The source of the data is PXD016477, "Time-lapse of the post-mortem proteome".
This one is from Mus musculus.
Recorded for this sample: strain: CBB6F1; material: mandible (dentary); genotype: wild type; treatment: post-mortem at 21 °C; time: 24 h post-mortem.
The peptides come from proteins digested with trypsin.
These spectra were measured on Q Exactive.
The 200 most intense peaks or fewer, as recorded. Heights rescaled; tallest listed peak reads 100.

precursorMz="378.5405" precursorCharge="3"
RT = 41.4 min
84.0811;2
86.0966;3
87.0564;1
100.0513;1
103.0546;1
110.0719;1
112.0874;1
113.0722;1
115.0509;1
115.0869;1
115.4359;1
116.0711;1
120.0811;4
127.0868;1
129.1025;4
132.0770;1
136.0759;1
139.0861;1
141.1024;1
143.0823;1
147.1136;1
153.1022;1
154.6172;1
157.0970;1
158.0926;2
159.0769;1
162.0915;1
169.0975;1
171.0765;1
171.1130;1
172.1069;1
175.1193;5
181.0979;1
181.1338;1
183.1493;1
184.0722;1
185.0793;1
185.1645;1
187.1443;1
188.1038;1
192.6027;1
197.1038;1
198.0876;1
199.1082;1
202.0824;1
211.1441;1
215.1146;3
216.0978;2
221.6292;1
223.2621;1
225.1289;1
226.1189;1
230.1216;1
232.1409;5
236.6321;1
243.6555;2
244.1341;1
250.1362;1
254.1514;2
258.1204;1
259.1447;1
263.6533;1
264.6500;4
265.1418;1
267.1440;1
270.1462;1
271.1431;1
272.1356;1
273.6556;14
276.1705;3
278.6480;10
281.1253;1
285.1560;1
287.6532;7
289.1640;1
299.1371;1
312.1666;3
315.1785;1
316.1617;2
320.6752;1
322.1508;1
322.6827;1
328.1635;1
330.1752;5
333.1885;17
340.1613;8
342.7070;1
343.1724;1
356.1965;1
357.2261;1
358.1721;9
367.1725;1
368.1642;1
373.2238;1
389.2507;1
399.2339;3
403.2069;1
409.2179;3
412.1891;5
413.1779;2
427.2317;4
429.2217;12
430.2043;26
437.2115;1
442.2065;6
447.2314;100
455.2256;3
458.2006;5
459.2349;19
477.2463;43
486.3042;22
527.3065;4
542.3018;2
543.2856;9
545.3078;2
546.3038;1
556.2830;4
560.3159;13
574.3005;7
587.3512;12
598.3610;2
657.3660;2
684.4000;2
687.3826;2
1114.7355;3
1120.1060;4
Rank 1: FKGGSPLNTGR - 98%
Mods: none; Elemental formula: C49H80N16O15; Mass error: +0.7 ppm; Intensity explained: 66%; Cleavages seen: 7 of 10; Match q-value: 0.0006; Protein match: Collagen alpha-3(VI) chain (Col6a3, E9PWQ3); Residues: 1505-1515; Organism: Mus musculus; Measured neutral mass: 1132.600 Da
Peak assignments: y4 (447.2314); b5 (477.2463); y4-NH3 (430.2043); b5-H2O (459.2349); b3 (333.1885); y5 (560.3159); y4-H2O (429.2217); b6-H2O^2+ (278.6480); y5-NH3 (543.2856); b6^2+ (287.6532); b6 (574.3005); y2 (232.1409); KGGS internal (330.1752); y1 (175.1193); b6-H2O (556.2830); Imm-F (120.0811); y2-NH3 (215.1146); b2 (276.1705); Imm-L/I (86.0966); y1-NH3 (158.0926); Imm-K-NH3 (84.0811); NT internal (216.0978); y5-H2O (542.3018); y6 (657.3660); b7 (687.3826); PL-CO internal (183.1493); NT-CO internal (188.1038); a6 (546.3038); y6-NH3^2+ (320.6752); Imm-N (87.0564); b3-H2O (315.1785); b5-H2O^2+ (230.1216); GGS internal (202.0824); GGSP internal (299.1371); Imm-R-NH3 (112.0874); NT-H2O internal (198.0876); b2-NH3 (259.1447); TG internal (159.0769); GGS-H2O internal (184.0722); PL internal (211.1441); GG internal (115.0509)